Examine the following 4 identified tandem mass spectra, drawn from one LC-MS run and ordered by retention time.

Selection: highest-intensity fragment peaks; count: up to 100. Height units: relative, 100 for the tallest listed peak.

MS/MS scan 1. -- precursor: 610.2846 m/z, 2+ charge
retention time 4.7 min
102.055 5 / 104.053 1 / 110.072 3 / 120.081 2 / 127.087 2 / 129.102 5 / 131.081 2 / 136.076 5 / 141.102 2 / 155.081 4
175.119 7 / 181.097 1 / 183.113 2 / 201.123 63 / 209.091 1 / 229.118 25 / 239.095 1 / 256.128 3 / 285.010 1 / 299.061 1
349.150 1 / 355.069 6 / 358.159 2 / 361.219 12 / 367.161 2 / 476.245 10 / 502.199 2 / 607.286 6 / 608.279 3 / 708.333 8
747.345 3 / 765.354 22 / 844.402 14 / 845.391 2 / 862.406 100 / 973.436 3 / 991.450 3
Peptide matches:
- DLEPGTMDSVR 99%
Theoretical neutral mass: 1218.5551 Da
Precursor error: -0.3 ppm
Intensity explained: 88%
Measured neutral mass: 1218.555 Da
Peak labels:
102.06 → imm(E)
104.05 → imm(M)
127.09 → internal PG-CO
155.08 → internal PG
175.12 → y1
201.12 → a2
229.12 → b2
256.13 → internal PGT
358.16 → b3
361.22 → y3
476.25 → y4
502.20 → internal PGTMD
607.29 → y5
708.33 → y6
747.35 → y7-H2O
765.35 → y7
844.40 → y8-H2O
862.41 → y8
973.44 → y9-H2O
991.45 → y9

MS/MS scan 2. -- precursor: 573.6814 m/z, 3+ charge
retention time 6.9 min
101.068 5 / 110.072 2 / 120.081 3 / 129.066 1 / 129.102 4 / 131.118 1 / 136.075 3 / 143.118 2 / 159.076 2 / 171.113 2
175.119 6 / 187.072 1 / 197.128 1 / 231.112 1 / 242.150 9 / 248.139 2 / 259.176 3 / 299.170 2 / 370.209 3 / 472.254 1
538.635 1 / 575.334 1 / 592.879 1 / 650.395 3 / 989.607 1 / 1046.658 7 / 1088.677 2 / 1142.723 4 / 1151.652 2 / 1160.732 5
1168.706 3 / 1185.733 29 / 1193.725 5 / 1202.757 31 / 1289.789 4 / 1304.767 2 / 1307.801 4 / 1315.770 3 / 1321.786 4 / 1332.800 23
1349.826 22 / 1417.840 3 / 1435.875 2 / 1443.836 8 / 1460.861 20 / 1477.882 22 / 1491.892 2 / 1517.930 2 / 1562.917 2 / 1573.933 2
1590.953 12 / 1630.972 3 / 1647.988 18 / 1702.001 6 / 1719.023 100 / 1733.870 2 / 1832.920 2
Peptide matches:
- AGLQFPVGRVHRLLR 90%
Theoretical neutral mass: 1718.0216 Da
Precursor error: +0.4 ppm
Intensity explained: 73%
Measured neutral mass: 1718.022 Da
Peak labels:
110.07 → imm(H)
120.08 → imm(F)
129.07 → b2
143.12 → internal GL-CO
171.11 → internal GL
175.12 → y1
197.13 → internal PV
242.15 → b3
299.17 → internal GLQ
370.21 → b4
472.25 → internal QFPV
989.61 → y8-NH3
1088.68 → y9-NH3
1185.73 → y10-NH3
1202.76 → y10
1332.80 → y11-NH3
1349.83 → y11
1460.86 → y12-NH3
1477.88 → y12
1573.93 → y13-NH3
1630.97 → y14-NH3
1647.99 → y14
1719.02 → parent

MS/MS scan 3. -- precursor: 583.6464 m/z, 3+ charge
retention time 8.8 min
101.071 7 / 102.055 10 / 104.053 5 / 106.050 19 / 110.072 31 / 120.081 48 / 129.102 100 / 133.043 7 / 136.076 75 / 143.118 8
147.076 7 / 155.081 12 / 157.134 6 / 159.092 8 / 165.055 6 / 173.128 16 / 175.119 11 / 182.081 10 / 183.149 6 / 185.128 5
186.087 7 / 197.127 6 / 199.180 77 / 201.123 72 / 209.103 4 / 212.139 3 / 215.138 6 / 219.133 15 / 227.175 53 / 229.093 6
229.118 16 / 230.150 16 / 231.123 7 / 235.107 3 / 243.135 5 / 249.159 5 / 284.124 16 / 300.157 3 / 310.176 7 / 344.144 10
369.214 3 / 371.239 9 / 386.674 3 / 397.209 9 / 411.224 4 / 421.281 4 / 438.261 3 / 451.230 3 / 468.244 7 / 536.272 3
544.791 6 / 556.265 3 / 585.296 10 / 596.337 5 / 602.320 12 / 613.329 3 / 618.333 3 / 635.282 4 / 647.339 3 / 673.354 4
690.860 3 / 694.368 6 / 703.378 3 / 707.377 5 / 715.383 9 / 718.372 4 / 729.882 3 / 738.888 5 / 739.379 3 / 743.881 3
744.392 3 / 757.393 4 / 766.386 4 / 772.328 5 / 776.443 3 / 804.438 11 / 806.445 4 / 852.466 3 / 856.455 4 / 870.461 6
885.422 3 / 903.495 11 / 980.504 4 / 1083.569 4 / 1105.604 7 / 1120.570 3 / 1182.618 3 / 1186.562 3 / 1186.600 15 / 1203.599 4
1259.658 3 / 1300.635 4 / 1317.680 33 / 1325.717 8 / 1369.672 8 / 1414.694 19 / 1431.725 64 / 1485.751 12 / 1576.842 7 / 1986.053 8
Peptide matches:
- DIDIRKDLYANNVLS 98%
Theoretical neutral mass: 1747.9105 Da
Precursor error: +3.9 ppm
Intensity explained: 32%
Measured neutral mass: 1747.917 Da
Peak labels:
106.05 → y1
136.08 → imm(Y)
201.12 → a2
219.13 → y2
229.12 → b2
344.14 → b3
602.32 → b10^2
613.33 → b5
757.39 → b13-NH3^2
856.46 → b7
1186.60 → b10-NH3
1317.68 → b11
1414.69 → b12-NH3
1431.73 → b12

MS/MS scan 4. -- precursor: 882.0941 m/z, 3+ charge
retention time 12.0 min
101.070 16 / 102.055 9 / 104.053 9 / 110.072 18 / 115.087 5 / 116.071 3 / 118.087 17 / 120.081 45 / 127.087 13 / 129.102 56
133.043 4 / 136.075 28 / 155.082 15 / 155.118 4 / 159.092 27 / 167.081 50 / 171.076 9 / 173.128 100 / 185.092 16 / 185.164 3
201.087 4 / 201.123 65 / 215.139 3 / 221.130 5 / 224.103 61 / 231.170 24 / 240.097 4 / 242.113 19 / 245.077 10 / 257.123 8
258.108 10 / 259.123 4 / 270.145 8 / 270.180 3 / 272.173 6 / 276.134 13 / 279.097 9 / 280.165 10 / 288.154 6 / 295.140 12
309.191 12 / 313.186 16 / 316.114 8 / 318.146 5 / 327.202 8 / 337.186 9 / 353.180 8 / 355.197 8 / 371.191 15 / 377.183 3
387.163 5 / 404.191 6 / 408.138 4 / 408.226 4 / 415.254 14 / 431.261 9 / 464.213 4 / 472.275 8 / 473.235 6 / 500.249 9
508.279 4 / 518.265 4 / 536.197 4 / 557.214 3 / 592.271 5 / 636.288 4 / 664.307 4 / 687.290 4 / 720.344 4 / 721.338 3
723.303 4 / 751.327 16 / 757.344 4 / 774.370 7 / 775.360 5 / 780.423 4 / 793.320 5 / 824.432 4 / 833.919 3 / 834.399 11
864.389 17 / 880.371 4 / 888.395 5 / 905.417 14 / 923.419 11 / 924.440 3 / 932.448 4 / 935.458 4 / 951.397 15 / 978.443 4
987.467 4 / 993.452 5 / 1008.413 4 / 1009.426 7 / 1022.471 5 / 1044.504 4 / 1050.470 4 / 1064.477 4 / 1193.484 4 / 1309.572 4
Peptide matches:
- SLSTFQQMWISKQEYDEAGPSIV 90%
Theoretical neutral mass: 2643.2527 Da
Precursor error: +2.9 ppm
Intensity explained: 51%
Measured neutral mass: 2643.260 Da
Peak labels:
101.07 → imm(Q)
102.06 → imm(E)
104.05 → imm(M)
118.09 → y1
120.08 → imm(F)
136.08 → imm(Y)
159.09 → imm(W)
173.13 → a2
201.12 → b2
224.10 → internal GPS-H2O
231.17 → y2
240.10 → internal EAG-H2O
242.11 → internal GPS
258.11 → internal EAG
270.15 → b3-H2O
288.15 → b3
316.11 → internal DEA
355.20 → internal GPSI
371.19 → b4-H2O
377.18 → internal TFQ
404.19 → internal FQQ
408.14 → internal EYD
415.25 → y4
464.21 → internal STFQ
472.28 → y5
473.24 → internal SKQE
518.27 → b5-H2O
536.20 → internal QEYD
774.37 → b7-H2O
775.36 → b7-NH3
905.42 → b8-H2O
923.42 → b8
978.44 → b16-NH3^2

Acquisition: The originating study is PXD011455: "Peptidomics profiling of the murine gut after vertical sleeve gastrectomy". Sample: Mus musculus. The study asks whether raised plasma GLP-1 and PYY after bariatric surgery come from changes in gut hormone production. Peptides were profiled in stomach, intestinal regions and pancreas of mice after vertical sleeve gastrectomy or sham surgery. The sample: extract: 80% acetonitrile supernatant, HLB solid phase extraction, reduced and alkylated peptides. Protease: none. Recorded on Q Exactive.